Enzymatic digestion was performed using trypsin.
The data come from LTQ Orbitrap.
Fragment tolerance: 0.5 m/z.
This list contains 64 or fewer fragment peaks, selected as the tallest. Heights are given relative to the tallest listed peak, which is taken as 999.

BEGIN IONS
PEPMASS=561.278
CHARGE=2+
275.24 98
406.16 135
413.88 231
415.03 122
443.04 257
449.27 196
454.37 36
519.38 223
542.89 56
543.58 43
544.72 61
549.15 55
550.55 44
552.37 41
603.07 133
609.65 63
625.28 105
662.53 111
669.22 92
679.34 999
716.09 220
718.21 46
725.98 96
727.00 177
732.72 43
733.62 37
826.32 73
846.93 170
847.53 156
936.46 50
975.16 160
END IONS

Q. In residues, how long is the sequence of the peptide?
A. 9 amino acid residues.

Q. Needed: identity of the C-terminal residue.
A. Lysine, K.

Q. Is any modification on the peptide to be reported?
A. Modified: yes (cyclisation to pyroglutamate on the N-terminus and carbamidomethylation on C5).

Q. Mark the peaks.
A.
275.24 y2
406.16 y3
519.38 y4
679.34 y5
826.32 y6
413.88 y6^2
449.27 y7^2
443.04 b4
603.07 b5
716.09 b6
847.53 b7
975.16 b8
552.37 precursor-18^2

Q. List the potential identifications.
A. [Gln->pyro-Glu]-QIAFC[Carbamidomethyl]LMQK - confident, 99%